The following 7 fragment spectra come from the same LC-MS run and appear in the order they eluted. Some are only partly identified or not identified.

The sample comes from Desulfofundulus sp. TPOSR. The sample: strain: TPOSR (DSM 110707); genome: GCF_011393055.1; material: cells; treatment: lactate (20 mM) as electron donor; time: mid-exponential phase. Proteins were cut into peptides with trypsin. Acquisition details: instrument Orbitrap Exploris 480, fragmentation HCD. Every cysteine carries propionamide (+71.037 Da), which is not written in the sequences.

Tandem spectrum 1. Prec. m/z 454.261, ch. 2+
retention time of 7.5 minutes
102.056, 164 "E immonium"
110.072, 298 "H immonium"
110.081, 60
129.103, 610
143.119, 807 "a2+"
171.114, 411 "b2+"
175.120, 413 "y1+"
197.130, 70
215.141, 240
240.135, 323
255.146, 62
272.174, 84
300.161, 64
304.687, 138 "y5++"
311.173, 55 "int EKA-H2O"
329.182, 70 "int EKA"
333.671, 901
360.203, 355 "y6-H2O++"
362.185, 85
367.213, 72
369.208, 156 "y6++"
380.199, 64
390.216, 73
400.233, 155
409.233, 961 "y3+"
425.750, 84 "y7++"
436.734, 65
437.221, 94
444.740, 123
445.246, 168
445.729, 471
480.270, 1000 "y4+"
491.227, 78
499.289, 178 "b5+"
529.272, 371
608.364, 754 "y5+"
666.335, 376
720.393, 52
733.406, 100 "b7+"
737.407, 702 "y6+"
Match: GLEKAPHR (0.90)
Chemical formula: C39H66N14O11
Calculated mass: 906.5035 Da
Source protein: Dihydroxy-acid dehydratase (ilvD, A0A1M6E5L9)
Observed mass: 906.507 Da
Residues whose order the peaks leave open: P6-H7

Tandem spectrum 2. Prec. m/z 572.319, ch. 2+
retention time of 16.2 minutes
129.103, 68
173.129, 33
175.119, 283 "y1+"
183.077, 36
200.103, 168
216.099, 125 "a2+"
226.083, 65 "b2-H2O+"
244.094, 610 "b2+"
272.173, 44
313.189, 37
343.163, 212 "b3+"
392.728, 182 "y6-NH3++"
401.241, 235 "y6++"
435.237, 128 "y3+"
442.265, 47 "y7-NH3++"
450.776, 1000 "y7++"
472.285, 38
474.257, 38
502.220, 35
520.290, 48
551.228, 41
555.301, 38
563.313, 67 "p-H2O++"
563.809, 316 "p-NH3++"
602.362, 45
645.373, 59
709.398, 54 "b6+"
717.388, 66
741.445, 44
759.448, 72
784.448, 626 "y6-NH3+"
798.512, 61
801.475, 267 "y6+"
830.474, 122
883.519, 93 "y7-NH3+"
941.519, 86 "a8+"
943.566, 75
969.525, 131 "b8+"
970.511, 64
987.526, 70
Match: NEVPLRPYR (0.65); alternatively other (0.35)
Observed mass: 1142.623 Da
Probable co-eluting peptide: AQILDKEGIR (2+, m/z 571.84): b2+ 200.103, b3+ 313.189, y5+ 602.362, y6+ 717.388, y7+ 830.474, y8+ 943.566

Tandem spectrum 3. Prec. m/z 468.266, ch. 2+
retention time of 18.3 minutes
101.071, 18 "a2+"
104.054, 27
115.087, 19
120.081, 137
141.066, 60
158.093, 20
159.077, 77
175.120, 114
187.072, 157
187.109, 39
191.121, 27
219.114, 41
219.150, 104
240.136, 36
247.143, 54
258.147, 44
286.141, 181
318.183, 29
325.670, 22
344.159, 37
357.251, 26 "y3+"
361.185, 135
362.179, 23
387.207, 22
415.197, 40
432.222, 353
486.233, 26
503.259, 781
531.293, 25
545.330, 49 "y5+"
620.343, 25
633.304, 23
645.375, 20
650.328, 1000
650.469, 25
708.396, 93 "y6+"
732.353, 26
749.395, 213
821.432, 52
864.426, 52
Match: GAVYTSPIK (0.60); alternatively other (0.40)
Observed mass: 934.517 Da

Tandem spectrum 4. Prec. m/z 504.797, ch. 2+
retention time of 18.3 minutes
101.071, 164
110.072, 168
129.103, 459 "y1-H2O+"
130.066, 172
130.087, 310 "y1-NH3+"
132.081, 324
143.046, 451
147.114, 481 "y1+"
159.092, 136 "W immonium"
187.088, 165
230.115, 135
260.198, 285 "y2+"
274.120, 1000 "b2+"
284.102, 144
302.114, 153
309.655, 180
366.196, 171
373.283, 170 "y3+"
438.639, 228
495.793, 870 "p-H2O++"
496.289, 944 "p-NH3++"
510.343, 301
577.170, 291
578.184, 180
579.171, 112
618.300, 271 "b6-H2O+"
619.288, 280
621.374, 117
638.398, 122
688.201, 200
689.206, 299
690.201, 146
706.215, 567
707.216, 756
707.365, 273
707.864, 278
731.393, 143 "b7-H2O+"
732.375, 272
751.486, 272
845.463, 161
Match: WSAPPPILK (0.30); alternatively other (0.70)
Observed mass: 1007.579 Da

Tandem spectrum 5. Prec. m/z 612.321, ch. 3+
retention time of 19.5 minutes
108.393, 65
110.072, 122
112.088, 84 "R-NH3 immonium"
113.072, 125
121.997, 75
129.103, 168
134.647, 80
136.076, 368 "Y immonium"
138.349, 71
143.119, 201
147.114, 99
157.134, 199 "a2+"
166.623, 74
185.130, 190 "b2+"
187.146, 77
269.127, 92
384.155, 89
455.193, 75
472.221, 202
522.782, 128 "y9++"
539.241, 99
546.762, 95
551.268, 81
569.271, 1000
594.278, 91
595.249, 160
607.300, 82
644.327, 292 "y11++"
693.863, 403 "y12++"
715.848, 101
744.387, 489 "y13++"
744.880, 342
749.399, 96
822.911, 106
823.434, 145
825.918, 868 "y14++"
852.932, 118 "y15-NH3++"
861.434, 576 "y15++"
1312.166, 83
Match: IAYTVNEQTENIGARR (0.90)
Chemical formula: C77H127N25O27
Calculated mass: 1833.9333 Da
Observed mass: 1833.941 Da
Residues whose order the peaks leave open: N6-E7, Q8-R16

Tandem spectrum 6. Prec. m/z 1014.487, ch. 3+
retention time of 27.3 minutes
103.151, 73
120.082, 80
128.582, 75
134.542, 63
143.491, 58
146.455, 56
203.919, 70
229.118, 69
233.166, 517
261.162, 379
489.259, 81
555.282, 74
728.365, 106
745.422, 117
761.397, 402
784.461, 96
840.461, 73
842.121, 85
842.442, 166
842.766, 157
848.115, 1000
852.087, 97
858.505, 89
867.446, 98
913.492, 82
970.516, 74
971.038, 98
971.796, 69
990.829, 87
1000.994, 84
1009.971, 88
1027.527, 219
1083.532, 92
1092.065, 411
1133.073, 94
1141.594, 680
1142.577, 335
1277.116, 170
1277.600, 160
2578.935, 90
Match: unassigned
Observed mass: 3040.439 Da

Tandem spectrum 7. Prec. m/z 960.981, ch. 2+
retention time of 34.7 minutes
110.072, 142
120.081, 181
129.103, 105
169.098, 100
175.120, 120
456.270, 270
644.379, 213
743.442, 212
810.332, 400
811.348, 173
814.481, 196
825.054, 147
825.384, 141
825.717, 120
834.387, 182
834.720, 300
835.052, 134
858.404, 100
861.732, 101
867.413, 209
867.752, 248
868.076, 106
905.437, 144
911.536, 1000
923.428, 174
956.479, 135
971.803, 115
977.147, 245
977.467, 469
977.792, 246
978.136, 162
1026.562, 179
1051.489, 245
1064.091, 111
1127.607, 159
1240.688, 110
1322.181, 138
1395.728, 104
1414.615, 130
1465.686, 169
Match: no peptide assigned
Observed mass: 1919.947 Da